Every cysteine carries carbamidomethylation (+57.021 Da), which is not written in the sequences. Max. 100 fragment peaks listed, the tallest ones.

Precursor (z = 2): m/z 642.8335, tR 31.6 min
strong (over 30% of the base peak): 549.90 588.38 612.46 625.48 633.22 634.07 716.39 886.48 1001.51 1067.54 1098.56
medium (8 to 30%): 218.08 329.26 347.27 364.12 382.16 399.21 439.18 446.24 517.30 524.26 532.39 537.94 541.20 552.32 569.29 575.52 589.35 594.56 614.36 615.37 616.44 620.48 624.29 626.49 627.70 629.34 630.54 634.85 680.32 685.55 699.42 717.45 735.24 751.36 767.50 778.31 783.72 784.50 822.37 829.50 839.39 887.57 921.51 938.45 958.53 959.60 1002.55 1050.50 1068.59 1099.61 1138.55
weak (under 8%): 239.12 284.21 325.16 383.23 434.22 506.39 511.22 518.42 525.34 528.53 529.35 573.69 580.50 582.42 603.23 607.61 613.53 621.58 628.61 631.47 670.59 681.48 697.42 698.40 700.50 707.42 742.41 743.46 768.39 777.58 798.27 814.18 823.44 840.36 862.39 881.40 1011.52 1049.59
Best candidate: WPDGLQAAVEAK
Conf.: secure
Modified residues: none
Calculated monoisotopic mass: 1283.6510 Da
Precursor mass error: +1.1 ppm
Intensity explained: 44%
Source protein: Protein translocase subunit SecA 2 (secA2, P9WGP3)
Location: 372-383
Ions assigned: y2 218.08; y3 347.27; y4 446.24; y5 517.30; y6 588.38; y7 716.39; y8 829.50; y9 886.48; y10 1001.51; y11 1098.56; y11²⁺ 549.90; b2 284.21; b3 399.21; b5 569.29; b6 697.42; b7 768.39; b8 839.39; b9 938.45; b10 1067.54; b11 1138.55; b6-NH3 680.32; b7-NH3 751.36; b8-NH3 822.37; b9-NH3 921.51; b10-H2O 1049.59; b10-NH3 1050.50; y5 M+1 518.42; y6 M+1 589.35; b6-NH3 M+1 681.48; y7 M+1 717.45; b8-NH3 M+1 823.44; b8 M+1 840.36; y9 M+1 887.57; y10 M+1 1002.55; b10 M+1 1068.59; y11 M+1 1099.61

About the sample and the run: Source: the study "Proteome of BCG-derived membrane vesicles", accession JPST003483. Organism(s): Mycobacterium tuberculosis variant bovis BCG. Experimental condition: strain: BCG; material: membrane vesicles; extract: SDS-PAGE in-gel tryptic digest. Proteins were cut into peptides with trypsin. Mass spectrometer used: LTQ Orbitrap Velos Pro. Fragment masses are of low resolution, good to about 0.5 m/z.